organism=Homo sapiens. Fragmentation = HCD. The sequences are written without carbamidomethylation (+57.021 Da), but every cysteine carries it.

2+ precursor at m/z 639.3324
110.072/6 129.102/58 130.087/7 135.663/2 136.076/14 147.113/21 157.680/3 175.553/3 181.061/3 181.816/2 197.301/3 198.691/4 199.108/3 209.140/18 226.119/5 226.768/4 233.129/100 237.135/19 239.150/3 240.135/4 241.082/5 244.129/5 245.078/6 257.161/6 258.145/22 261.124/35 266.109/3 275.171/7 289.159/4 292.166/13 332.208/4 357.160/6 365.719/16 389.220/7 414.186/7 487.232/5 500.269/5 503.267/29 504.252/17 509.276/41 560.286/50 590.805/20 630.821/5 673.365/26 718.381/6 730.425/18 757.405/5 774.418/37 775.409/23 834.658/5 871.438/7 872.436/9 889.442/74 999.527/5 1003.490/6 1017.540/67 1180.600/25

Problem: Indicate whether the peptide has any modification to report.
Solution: The answer is no.

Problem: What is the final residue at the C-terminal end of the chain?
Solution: It is lysine (K).

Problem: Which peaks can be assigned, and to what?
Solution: 129.102 y1-H2O, 130.087 y1-NH3, 136.076 imm. Y, 147.113 y1, 233.129 a2, 244.129 int(KD), 257.161 y2-H2O, 258.145 y2-NH3, 261.124 b2, 275.171 y2, 292.166 int(YK), 357.160 int(PMQ), 389.220 b3, 500.269 y9-H2O 2+, 503.267 y4, 504.252 b4, 509.276 y9 2+, 560.286 y5, 590.805 y10 2+, 630.821 precursor-NH3 2+, 673.365 y6, 718.381 b6, 757.405 y7-NH3, 774.418 y7, 775.409 b7, 871.438 y8-H2O, 872.436 b8, 889.442 y8, 999.527 y9-H2O, 1003.490 b9, 1017.540 y9, 1180.600 y10

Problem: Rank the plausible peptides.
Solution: PYKDTLGPMQK
Confidence in the match: firm, 99%
Next best: none in contention

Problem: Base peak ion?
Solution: You are looking at a2 at m/z 233.129, which corresponds to the first 2 residues (PY), charge 1+, minus CO.